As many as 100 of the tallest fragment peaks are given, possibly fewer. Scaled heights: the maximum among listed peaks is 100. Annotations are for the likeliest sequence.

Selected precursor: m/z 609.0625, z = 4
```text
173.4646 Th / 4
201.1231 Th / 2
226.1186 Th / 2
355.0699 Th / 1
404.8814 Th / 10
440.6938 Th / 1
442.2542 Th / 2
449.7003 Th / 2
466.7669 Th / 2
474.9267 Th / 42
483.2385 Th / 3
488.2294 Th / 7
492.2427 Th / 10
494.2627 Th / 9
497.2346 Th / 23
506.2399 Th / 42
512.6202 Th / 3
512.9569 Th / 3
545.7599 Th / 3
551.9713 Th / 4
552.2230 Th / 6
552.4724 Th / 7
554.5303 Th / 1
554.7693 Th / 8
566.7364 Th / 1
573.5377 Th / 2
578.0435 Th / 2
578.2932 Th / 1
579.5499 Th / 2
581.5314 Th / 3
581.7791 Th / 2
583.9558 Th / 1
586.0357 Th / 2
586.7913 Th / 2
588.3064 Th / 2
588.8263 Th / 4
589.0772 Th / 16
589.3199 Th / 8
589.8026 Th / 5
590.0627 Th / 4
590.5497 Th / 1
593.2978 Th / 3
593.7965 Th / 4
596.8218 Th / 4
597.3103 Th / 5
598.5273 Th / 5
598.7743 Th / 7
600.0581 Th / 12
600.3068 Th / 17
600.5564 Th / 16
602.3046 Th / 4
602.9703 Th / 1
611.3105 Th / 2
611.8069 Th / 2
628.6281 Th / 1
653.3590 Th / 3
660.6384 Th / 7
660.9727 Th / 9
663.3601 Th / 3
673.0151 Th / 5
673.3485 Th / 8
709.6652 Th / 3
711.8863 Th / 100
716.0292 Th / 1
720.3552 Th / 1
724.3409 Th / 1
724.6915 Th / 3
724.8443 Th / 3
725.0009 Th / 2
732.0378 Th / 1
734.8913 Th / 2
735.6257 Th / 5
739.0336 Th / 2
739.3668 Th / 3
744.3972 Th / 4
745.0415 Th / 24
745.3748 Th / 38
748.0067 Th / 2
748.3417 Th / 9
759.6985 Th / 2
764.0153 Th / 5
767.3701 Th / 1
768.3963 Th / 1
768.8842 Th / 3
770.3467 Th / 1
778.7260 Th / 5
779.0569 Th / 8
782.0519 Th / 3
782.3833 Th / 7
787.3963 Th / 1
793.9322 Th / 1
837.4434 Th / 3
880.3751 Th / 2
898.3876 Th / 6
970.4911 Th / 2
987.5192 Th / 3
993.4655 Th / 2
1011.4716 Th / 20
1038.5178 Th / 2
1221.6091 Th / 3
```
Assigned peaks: 201.1231 = int(SL); 226.1186 = int(PQ); 404.8814 = y10(3+); 440.6938 = b8-H2O(2+); 449.7003 = b8(2+); 474.9267 = y12(3+); 494.2627 = y8(2+); 497.2346 = b9-H2O(2+); 506.2399 = b9(2+); 512.6202 = y13(3+); 512.9569 = y13(3+) isotope; 545.7599 = b10-H2O(2+); 554.7693 = b10(2+); 602.3046 = b11-H2O(2+); 611.3105 = b11(2+); 611.8069 = b11(2+) isotope; 663.3601 = y11(2+); 711.8863 = y12(2+); 880.3751 = b8-H2O; 898.3876 = b8; 970.4911 = y8-NH3; 987.5192 = y8; 993.4655 = b9-H2O; 1011.4716 = b9; 1221.6091 = b11
Candidate sequences:
* LQTHDESSLPLPQPSPFMPRR - 90%
Modified residues: none | Chemical formula: C107H169N31O32S | Calculated monoisotopic mass: 2432.2271 Da | Mass error: -2.5 ppm | Bonds covered: 5 of 20 | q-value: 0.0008 | Order taken from the database: L1-S8, P12-Q13, P14-R21

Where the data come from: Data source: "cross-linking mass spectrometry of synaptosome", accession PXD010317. organism=Mus musculus. Sample conditions: run type: fraction series; strain: C57BL/6; material: hippocampus; extract: synaptosome fraction; treatment: DSSO cross-linking; fraction: SCX fraction 17. Digestion: trypsin. Instrument: LTQ Orbitrap Elite (fragmentation by CID).